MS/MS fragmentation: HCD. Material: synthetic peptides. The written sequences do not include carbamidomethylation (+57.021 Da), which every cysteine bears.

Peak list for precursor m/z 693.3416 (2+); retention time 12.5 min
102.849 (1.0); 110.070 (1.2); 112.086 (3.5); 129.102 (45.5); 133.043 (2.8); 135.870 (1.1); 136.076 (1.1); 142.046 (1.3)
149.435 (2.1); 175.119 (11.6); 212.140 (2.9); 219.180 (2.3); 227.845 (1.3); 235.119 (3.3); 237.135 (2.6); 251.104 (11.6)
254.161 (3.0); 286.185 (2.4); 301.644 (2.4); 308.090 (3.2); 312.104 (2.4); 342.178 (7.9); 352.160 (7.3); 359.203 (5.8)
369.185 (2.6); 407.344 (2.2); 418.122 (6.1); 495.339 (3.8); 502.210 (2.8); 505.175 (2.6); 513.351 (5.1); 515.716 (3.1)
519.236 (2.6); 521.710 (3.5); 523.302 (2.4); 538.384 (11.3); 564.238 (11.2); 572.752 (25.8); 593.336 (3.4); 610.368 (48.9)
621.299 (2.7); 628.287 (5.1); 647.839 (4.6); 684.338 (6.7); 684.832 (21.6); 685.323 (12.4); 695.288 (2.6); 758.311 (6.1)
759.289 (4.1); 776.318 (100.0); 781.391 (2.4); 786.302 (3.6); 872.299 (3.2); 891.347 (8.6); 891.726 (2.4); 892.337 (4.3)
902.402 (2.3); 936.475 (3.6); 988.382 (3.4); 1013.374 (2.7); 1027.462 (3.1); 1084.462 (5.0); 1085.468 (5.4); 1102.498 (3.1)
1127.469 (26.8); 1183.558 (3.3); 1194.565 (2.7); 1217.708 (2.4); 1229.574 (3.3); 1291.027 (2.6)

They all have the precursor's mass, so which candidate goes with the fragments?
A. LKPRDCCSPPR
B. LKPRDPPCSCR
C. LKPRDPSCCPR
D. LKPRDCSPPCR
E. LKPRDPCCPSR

Answer: E

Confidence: confident
Fragment assignments:
112.086  imm. R-NH3
133.043  imm. C(cam)
175.119  y1
254.161  PR internal
342.178  y3-NH3
359.203  y3
369.185  PRD internal
418.122  PCC internal
495.339  b4
502.210  y4-NH3
515.716  y8-NH3++
519.236  y4
564.238  y9-NH3++
572.752  y9++
593.336  b5-NH3
610.368  b5
628.287  y10-NH3++
684.338  prec-H2O++
684.832  prec-NH3++
758.311  y6-H2O
759.289  y6-NH3
776.318  y6
786.302  PRDPCC internal
891.347  y7
1127.469  y9-NH3